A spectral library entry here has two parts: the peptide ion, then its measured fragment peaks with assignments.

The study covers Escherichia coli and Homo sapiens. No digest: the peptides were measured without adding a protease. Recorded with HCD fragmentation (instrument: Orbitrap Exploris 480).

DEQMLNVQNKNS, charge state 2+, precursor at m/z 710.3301
110.0714=88
129.1023=375
136.0753=61
181.0603=79
199.0715=67
202.0820=57 "y2-18"
203.0659=86 "y2-17"
217.0820=409 "a2"
220.0931=79 "y2"
226.1189=106
228.1342=94 "internal LN"
240.0986=50 "internal EQ-18"
243.1456=172 "internal NK"
245.0768=448 "b2"
251.1023=49
258.1101=57 "internal EQ"
260.1043=53 "internal QM"
262.1032=162
337.1564=49
342.1779=55 "internal NVQ"
348.1872=158 "y3"
353.1924=54
354.1754=70
355.1244=127 "b3-18"
359.1745=48 "internal MLN"
371.2046=70 "internal QNK"
373.1357=1000 "b3"
428.1779=51
445.2054=84 "y4-17"
462.2308=243 "y4"
504.1762=309 "b4"
555.2507=62
556.2361=65
569.2841=91
570.7739=78
572.2784=99 "y5-18"
573.2662=223 "y5-17"
579.2922=57 "y10-18^2"
584.3169=55
590.2892=180 "y5"
617.2595=110 "b5"
672.3299=87 "y6-17"
680.3648=54
684.1918=51
689.3597=167 "y6"
698.3605=72
699.3487=89
706.3928=50
706.7758=50
731.2872=54
769.3352=56
786.3766=212 "y7-17"
794.4120=52
803.4003=369 "y7"
811.4365=81
830.3727=130 "b7"
899.4626=170 "y8-17"
916.4856=320 "y8"
942.5026=55
943.4676=55
959.4458=60
1030.4977=160 "y9-17"
1047.5271=218 "y9"
1158.5492=82 "y10-17"
Confidence: 99%

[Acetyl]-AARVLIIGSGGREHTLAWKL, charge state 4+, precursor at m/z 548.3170
110.0713=159 "imm H"
120.0809=301
129.1024=748
132.1020=113 "y1"
136.0758=305
157.1335=92
159.0920=210 "imm W"
166.0864=100
183.1495=81
187.1443=42
199.1080=77
199.1806=67
211.1440=71
227.1026=113
231.1711=43
240.1340=49
253.1184=82
260.1969=204 "y2"
298.1550=80
315.1813=97 "internal WK"
340.1871=45
341.1940=58 "b3"
411.2239=54
440.2625=218 "b4"
446.2784=71 "y3"
461.6224=43
461.9570=178
471.2922=66
483.7408=108
504.3126=45
510.2910=46
517.3144=71 "y4"
525.3542=52 "a5"
540.2850=58
553.3463=639 "b5"
576.7786=66
600.8604=63
601.3600=136
634.3470=46 "y11^2"
638.4507=131
640.3267=46
640.8292=88
650.8511=45
666.4308=1000 "b6"
677.8665=88 "y12^2"
687.8860=83
693.0613=45
693.3990=75
697.3727=162 "y13-18^2"
706.3758=512 "y13^2"
730.4097=78 "b14^2"
731.4324=45
762.9193=159 "y14^2"
763.4200=179 "y14^2+i"
779.5221=64 "b7"
830.9119=105
872.9967=64 "b17^2"
887.4529=68
895.4374=66
909.4574=45
966.4755=161
1010.5550=53
1079.5579=50
1152.5558=109
Confidence: 99%

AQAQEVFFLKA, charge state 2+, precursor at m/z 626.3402
110.0712=284
115.0866=44
120.0808=375 "imm F"
129.1023=1000
134.9934=44
136.0757=272
143.1178=59
147.0766=46
155.0809=72
159.0926=72
166.0495=133
166.0861=50
172.1075=65 "a2"
173.1286=89
183.0765=413 "b2-17"
183.1490=68
186.1238=47
199.1078=49
200.1030=750 "b2"
201.1247=92 "y2-17"
218.1500=293 "y2"
226.1203=44
227.1017=49
240.1357=47
242.1879=107 "internal LK"
258.1098=44 "internal QE"
271.1404=144 "b3"
295.1441=57 "internal FF"
311.1334=52 "internal AQE-18"
329.1447=85 "internal AQE"
331.2343=91 "y3"
357.1755=47 "internal QEV"
394.2137=51 "internal VFF"
428.2201=48
478.3031=119 "y4"
496.2905=45
513.3168=65
575.2777=54
581.8171=45 "b10^2"
609.3837=47
620.3577=71
697.4382=45
718.3677=44
719.4270=53
722.3476=82
724.4418=110 "y6"
728.3771=58
789.4095=56
793.4248=88
799.3693=55
799.8837=49
812.3960=56
815.3825=64
834.4485=111
835.4453=150
853.4837=154 "y7"
903.4717=51
945.4924=44
946.4978=46
963.5062=76
964.5125=137 "y8-17"
981.5409=148 "y8"
1052.5779=520 "y9"
1163.6147=59 "y10-17"
Confidence: 99%